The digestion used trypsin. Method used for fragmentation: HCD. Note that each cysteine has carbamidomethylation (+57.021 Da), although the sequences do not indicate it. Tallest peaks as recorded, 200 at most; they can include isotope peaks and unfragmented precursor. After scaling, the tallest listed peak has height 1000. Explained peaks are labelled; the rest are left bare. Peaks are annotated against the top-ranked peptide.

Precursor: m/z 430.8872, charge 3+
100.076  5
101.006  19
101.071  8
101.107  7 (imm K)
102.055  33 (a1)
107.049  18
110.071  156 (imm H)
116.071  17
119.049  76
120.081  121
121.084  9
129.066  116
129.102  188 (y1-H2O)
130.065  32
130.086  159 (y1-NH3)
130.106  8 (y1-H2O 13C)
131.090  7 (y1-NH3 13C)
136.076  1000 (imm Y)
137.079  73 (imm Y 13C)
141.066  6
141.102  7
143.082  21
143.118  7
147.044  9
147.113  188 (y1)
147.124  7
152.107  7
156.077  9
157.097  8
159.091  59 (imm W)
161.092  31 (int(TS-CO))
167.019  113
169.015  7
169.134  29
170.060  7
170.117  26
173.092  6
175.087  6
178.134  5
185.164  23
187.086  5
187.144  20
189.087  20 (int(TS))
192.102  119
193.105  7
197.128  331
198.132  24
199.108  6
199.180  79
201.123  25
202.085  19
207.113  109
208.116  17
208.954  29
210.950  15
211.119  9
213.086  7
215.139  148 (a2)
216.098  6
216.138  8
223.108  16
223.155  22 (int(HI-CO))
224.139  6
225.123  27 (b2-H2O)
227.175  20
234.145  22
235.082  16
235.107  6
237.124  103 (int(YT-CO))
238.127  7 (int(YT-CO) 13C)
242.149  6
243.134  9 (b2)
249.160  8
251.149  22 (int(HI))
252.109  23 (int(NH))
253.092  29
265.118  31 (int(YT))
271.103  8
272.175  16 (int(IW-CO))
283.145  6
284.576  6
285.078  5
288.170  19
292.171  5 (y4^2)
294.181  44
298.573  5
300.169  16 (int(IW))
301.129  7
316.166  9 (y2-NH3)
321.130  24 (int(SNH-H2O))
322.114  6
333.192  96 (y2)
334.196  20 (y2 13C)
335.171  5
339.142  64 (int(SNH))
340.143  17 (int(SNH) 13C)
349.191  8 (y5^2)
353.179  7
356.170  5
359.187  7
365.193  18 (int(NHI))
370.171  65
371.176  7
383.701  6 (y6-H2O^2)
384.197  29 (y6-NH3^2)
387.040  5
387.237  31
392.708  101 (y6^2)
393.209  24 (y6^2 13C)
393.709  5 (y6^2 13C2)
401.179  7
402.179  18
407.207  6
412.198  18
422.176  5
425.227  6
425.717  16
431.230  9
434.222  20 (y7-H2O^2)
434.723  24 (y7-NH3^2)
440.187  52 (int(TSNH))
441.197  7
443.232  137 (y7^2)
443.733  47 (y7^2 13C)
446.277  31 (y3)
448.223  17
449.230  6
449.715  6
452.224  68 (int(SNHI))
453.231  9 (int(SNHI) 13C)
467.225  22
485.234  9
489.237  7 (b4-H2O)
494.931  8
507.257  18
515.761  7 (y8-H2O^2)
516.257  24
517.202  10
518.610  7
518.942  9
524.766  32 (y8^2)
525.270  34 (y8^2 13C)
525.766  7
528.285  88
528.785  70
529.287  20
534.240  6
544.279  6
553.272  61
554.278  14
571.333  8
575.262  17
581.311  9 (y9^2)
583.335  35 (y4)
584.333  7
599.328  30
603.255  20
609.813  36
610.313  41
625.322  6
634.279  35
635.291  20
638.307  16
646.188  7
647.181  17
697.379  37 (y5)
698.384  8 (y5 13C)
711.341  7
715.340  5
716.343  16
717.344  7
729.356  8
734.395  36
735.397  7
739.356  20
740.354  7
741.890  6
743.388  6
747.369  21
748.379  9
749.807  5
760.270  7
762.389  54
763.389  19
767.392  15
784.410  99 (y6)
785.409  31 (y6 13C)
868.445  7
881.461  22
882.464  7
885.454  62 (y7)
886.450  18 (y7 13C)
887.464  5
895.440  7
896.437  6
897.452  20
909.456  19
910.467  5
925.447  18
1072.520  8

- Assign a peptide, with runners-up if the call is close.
  EIYTSNHIWK, probability 99%

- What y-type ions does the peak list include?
  y1, y2, y3, y4, y5, y6, y7, y8 and y9.

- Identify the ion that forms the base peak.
  The signal at m/z 136.076 is annotated imm Y: the immonium ion of tyrosine.

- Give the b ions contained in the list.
  b2.